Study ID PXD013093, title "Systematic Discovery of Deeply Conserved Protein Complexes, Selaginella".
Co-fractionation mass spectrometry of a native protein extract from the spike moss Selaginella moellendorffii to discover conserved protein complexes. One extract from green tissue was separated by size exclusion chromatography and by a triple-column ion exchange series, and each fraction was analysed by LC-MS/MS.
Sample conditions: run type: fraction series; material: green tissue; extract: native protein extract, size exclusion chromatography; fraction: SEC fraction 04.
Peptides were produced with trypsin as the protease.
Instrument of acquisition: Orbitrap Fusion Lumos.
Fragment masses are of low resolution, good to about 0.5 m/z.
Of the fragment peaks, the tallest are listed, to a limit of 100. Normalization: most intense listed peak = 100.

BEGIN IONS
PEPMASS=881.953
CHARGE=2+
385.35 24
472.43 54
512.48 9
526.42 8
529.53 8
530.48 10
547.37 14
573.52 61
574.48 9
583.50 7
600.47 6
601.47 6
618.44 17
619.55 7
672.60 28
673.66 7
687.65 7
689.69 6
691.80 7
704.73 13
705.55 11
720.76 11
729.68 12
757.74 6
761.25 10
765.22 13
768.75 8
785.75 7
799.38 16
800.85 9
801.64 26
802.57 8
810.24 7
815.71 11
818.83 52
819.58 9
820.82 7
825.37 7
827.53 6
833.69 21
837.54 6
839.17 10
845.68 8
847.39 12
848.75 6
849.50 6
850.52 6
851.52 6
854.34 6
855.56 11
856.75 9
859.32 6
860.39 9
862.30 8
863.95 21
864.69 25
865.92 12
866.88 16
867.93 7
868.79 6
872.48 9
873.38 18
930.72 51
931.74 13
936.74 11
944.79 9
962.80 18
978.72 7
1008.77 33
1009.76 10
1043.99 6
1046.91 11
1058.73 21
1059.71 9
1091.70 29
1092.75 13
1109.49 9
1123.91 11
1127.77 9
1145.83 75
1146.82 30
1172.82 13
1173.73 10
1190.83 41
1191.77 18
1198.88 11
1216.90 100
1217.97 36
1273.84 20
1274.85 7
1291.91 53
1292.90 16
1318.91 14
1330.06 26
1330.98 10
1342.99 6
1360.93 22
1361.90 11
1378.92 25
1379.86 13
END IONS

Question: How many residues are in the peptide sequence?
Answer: Residue count: 16.

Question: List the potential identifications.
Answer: SFAQIASQEEVTSPLR - near certain

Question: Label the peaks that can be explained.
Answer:
385.35: y3
472.43: y4
529.53: b5-18
530.48: b5-17
547.37: b5
573.52: y5
574.48: y5 iso1
600.47: b6-18
601.47: b6-17
618.44: b6
619.55: b6 iso1
672.60: y6
673.66: y6 iso1
687.65: b7-18
729.68: y13^2
765.22: y14^2
801.64: y7
802.57: y7 iso1
815.71: b8-18
833.69: b8
873.38: precursor-18^2
930.72: y8
931.74: y8 iso1
962.80: b9
1058.73: y9
1059.71: y9 iso1
1091.70: b10
1092.75: b10 iso1
1127.77: y10-18
1145.83: y10
1146.82: y10 iso1
1172.82: b11-18
1190.83: b11
1191.77: b11 iso1
1216.90: y11
1217.97: y11 iso1
1273.84: b12-18
1291.91: b12
1292.90: b12 iso1
1330.06: y12
1330.98: y12 iso1
1360.93: b13-18
1361.90: b13-18 iso1
1378.92: b13
1379.86: b13 iso1

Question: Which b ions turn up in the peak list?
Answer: b5, b6, b8, b9, b10, b11, b12 and b13.